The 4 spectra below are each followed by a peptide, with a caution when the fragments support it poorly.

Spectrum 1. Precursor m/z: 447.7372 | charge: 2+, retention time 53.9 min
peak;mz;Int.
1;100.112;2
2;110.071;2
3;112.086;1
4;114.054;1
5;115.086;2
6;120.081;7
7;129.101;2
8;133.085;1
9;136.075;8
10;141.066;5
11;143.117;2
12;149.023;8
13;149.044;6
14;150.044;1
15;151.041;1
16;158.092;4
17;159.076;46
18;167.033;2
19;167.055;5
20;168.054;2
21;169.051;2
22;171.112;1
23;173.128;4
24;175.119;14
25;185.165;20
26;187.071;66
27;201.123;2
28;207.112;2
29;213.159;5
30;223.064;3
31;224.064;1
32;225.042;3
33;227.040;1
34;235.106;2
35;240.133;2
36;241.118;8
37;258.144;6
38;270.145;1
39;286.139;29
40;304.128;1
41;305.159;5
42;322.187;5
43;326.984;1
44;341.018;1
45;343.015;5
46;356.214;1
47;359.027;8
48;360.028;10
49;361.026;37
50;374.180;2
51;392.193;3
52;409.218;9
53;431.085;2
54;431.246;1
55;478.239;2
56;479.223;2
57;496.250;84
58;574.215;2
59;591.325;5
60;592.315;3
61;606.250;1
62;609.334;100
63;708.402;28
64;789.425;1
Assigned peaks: 112.09 -> imm R-NH3; 120.08 -> imm F; 143.12 -> AV-CO internal; 158.09 -> y1-NH3; 159.08 -> a2; 171.11 -> AV internal; 173.13 -> IS-CO internal; 175.12 -> y1; 185.17 -> VI-CO internal; 187.07 -> b2; 201.12 -> IS internal; 207.11 -> SF-CO internal; 213.16 -> VI internal; 235.11 -> SF internal; 258.14 -> a3; 286.14 -> b3; 322.19 -> y2; 392.19 -> y3-NH3; 409.22 -> y3; 478.24 -> y4-H2O; 479.22 -> y4-NH3; 496.25 -> y4; 591.33 -> y5-H2O; 609.33 -> y5; 708.40 -> y6
Proposed peptides: {"DAVISSFR": "99%"}
PTMs: none; Calculated monoisotopic mass: 893.4607 Da; Matched intensity: 75%; Bond coverage: 6 of 7; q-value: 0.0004

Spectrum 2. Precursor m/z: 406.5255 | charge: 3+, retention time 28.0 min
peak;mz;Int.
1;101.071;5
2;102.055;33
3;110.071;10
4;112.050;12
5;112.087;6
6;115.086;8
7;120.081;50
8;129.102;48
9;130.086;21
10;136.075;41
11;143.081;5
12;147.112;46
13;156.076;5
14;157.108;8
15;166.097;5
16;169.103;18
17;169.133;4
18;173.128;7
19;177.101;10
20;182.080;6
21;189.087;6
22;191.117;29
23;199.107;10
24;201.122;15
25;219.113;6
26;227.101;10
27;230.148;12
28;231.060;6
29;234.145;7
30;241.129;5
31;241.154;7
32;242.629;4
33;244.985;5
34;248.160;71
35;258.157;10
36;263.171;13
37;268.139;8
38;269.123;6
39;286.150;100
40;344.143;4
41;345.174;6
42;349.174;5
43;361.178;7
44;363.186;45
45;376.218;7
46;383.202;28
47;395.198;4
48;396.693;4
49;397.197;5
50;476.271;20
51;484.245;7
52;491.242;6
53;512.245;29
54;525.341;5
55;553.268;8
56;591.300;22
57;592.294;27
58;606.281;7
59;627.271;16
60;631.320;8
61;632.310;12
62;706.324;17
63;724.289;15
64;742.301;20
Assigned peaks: 102.06 -> imm E; 112.09 -> imm R-NH3; 129.10 -> y1-H2O; 130.09 -> y1-NH3; 147.11 -> y1; 199.11 -> EP-CO internal; 227.10 -> EP internal; 230.15 -> y2-H2O; 231.06 -> DD internal; 248.16 -> y2; 258.16 -> a2; 268.14 -> b2-H2O; 269.12 -> b2-NH3; 286.15 -> b2; 344.14 -> DDI internal; 345.17 -> y3-H2O; 363.19 -> y3; 383.20 -> b3; 476.27 -> y4; 484.25 -> a4; 512.25 -> b4; 591.30 -> y5; 627.27 -> b5; 706.32 -> y6; 724.29 -> b6-H2O; 742.30 -> b6
Proposed peptides: {"REPEDDIDTK": "99%"}
PTMs: none; Calculated monoisotopic mass: 1216.5572 Da; Matched intensity: 61%; Bond coverage: 8 of 9; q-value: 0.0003

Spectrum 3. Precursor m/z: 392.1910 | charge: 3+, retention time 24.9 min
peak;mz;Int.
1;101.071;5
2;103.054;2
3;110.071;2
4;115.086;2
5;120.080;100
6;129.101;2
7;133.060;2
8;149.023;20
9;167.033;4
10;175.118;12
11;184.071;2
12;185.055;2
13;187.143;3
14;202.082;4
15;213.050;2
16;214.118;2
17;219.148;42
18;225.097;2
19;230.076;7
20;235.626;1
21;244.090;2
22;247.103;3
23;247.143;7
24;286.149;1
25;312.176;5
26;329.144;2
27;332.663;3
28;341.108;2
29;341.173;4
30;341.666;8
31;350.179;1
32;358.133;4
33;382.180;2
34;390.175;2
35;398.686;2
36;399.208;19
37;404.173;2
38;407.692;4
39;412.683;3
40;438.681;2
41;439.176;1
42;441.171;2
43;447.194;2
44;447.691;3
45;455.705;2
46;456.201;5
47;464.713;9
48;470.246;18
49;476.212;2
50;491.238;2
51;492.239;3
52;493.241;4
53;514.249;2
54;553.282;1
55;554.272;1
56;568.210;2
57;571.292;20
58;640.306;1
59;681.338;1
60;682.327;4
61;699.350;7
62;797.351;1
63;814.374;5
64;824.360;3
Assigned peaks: 101.07 -> imm Q; 110.07 -> imm H; 120.08 -> imm F; 175.12 -> y1; 202.08 -> ND-CO internal; 214.12 -> VN internal; 219.15 -> a2; 225.10 -> SH internal; 230.08 -> ND internal; 235.63 -> y4(2+); 244.09 -> DQ internal; 247.14 -> b2; 286.15 -> y5(2+); 312.18 -> y2; 329.14 -> VND internal; 341.17 -> y6-H2O(2+); 341.67 -> y6-NH3(2+); 350.18 -> y6(2+); 358.13 -> NDQ internal; 382.18 -> y3-NH3; 398.69 -> y7-H2O(2+); 399.21 -> y3; 407.69 -> y7(2+); 455.71 -> y8-H2O(2+); 456.20 -> y8-NH3(2+); 464.71 -> y8(2+); 470.25 -> y4; 476.21 -> b4; 514.25 -> y9(2+); 553.28 -> y5-H2O; 571.29 -> y5; 681.34 -> y6-H2O; 682.33 -> y6-NH3; 699.35 -> y6; 797.35 -> y7-NH3; 814.37 -> y7
Proposed peptides: {"FVNDQTASHR": "99%"}
PTMs: none; Calculated monoisotopic mass: 1173.5527 Da; Matched intensity: 79%; Bond coverage: 9 of 9; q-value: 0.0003

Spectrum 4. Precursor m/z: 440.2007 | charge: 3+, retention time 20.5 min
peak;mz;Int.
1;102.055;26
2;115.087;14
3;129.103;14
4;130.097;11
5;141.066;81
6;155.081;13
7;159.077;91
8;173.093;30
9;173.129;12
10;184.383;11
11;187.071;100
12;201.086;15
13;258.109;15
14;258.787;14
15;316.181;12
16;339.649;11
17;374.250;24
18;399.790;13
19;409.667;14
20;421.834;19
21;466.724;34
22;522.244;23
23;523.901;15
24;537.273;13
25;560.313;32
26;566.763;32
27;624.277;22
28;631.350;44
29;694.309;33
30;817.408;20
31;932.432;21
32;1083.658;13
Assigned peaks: 102.06 -> imm E; 129.10 -> y1-H2O; 258.11 -> b3; 522.24 -> y9-H2O(2+)
Proposed peptides: {"GAEDNGEERVDK": "55%", "other": "45%"}

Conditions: Species of origin: Arabidopsis thaliana. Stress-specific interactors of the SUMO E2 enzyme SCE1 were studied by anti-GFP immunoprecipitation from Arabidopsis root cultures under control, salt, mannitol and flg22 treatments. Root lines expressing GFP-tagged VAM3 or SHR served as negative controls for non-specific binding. Digestion protease: trypsin. Acquisition instrument: Q Exactive.